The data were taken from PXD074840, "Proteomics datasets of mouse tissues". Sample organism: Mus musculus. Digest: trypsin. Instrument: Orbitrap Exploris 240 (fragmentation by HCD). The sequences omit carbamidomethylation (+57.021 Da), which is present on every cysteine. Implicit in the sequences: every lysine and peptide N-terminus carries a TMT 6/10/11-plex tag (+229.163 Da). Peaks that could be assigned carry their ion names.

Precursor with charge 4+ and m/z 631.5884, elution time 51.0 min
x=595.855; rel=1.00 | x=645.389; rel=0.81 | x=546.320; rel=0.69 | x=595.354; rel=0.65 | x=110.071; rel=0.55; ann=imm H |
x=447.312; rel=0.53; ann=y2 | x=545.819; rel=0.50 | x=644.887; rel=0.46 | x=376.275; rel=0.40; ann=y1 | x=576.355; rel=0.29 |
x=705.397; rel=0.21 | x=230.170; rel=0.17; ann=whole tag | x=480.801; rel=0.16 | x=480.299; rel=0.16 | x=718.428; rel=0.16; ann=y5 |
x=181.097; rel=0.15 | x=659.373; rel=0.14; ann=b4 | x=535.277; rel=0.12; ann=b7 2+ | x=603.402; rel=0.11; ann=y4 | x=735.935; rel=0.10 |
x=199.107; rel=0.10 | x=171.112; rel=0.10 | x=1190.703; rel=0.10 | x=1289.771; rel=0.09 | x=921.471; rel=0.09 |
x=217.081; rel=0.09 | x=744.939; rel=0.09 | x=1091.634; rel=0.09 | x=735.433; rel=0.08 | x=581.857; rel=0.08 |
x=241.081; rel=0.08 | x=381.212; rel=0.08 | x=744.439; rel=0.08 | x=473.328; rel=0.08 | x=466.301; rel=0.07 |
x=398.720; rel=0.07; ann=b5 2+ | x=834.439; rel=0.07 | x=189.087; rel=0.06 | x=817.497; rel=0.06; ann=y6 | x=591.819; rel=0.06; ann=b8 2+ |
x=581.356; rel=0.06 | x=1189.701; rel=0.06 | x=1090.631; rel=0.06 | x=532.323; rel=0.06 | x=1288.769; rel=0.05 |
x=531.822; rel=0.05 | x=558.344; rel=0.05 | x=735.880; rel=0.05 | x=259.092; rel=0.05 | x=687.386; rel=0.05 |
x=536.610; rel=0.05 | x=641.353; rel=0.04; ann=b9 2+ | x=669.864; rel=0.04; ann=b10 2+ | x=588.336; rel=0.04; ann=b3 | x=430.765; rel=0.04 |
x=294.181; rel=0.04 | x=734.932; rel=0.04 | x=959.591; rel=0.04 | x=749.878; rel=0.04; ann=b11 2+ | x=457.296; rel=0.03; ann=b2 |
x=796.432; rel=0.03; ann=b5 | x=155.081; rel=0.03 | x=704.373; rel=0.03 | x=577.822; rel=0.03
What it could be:
1) INMAHLCIVGCHAVN[Deamidated]GVAK [99%]
Mods: deamidation on N15
Calculated mass: 2522.3326 Da
Mass error: -3.2 ppm
Intensity explained: 26%
Source protein: Glycogen phosphorylase, liver form (Pygl, Q9ET01)
Protein positions: 440-458